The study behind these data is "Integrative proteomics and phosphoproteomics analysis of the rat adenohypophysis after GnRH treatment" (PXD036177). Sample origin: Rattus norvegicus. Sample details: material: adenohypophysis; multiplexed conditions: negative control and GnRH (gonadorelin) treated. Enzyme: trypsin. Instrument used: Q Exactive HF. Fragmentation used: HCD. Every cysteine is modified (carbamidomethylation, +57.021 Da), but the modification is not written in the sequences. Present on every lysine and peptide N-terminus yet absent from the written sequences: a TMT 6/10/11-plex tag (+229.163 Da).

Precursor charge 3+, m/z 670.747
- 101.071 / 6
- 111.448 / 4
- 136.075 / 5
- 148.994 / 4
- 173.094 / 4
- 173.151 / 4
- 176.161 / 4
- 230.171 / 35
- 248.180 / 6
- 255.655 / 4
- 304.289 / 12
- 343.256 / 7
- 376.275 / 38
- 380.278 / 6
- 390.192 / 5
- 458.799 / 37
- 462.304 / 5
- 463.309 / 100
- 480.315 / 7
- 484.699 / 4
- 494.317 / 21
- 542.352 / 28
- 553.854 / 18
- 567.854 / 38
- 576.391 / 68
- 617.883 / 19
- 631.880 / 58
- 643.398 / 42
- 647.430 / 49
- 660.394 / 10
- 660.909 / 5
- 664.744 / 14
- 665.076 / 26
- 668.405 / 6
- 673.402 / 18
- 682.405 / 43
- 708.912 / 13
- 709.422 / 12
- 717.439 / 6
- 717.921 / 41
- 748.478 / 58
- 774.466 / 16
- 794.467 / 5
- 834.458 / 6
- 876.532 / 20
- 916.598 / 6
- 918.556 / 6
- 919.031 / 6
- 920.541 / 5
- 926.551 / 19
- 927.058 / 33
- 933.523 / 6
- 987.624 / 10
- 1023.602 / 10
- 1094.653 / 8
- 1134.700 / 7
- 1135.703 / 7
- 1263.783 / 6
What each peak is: {"101.071": "imm Q", "173.094": "internal TA", "230.171": "intact tag", "376.275": "y1", "458.799": "b4²⁺", "463.309": "y2", "494.317": "b5²⁺", "567.854": "b6²⁺", "576.391": "y3", "631.880": "b7²⁺", "647.430": "y4", "664.744": "p-H2O³⁺", "665.076": "p-NH3³⁺", "673.402": "b8-H2O²⁺", "682.405": "b8²⁺", "708.912": "b9-H2O²⁺", "717.921": "b9²⁺", "748.478": "y5", "774.466": "b10²⁺", "876.532": "y6", "916.598": "b4", "987.624": "b5", "1023.602": "y7", "1094.653": "y8", "1134.700": "b6", "1135.703": "b6 isotope"}
Potential peptides: {"TKVEAFQTAISK": 0.99}
Modifications: only the fixed ones | Formula: C83[13C]12H159N18[15N]3O25 | Calculated mass: 2009.2130 Da | Bond coverage: 8 of 11 | Precursor neutral mass: 2009.219 Da